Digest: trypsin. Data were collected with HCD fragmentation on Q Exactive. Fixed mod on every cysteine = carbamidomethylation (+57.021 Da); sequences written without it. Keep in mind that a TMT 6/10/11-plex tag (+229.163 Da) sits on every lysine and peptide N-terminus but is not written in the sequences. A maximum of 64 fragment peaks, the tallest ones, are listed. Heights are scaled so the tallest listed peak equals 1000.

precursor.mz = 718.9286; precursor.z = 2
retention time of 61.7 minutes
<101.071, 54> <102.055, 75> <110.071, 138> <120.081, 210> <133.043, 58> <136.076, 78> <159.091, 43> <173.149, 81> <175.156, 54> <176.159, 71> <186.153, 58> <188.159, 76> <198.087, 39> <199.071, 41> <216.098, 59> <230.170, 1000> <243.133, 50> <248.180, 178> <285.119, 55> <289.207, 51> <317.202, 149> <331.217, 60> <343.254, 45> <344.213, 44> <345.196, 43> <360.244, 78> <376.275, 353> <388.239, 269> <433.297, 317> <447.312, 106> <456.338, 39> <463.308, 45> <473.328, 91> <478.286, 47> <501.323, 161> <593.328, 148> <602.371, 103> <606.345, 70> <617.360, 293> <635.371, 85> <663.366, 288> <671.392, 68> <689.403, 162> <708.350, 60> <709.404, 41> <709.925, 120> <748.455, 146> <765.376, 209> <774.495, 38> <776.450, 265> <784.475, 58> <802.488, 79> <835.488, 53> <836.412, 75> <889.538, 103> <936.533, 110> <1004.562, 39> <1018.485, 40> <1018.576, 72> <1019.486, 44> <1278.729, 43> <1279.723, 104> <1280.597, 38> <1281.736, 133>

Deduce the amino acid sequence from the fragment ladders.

The neutral mass is 1435.843 Da for the 2+ precursor at m/z 718.9286.

Start at 19.018 (water plus a proton) and follow the y series from the C-terminus:
y1 376.275: +357.257 = K(+229.16)
y3 635.371: +259.096 = a gap, perhaps C(+57.02) + V, or M + Q
y4 748.455: +113.084 = L/I
y5 835.488: +87.033 = S
y6 936.533: +101.045 = T
From the last y ion to the whole peptide (MH+): 500.32 = residues left unassigned

b ions, from the N-terminus, starting at a proton (1.007):
b1 331.217: +330.210 = T with the terminal +229.16
b2 388.239: +57.022 = G
b3 501.323: +113.084 = L/I
b4 602.371: +101.048 = T
b5 689.403: +87.032 = S
b6 802.488: +113.085 = L/I
The gap from the last b ion to the whole peptide (MH+, less water) is 616.35, which corresponds to residues left unassigned

Result: TGLTSL[259.096]K, incomplete where a mass is shown. Each L may be isoleucine.

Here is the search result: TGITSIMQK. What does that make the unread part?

MQ weighs 259.099, for the gap of 259.096.
Peptide mass: 1435.847 Da (calculated).

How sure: 99%
Peak annotations: 376.275 is y1; 635.371 is y3; 748.455 is y4; 835.488 is y5; 936.533 is y6; 331.217 is b1; 388.239 is b2; 501.323 is b3; 602.371 is b4; 689.403 is b5; 802.488 is b6; 617.360 is y3-18; 671.392 is b5-18; 784.475 is b6-18; 360.244 is a2; 473.328 is a3; 774.495 is a6; 709.925 is p-18^2+; 101.071 is imm. Q; 230.170 is cleaved tag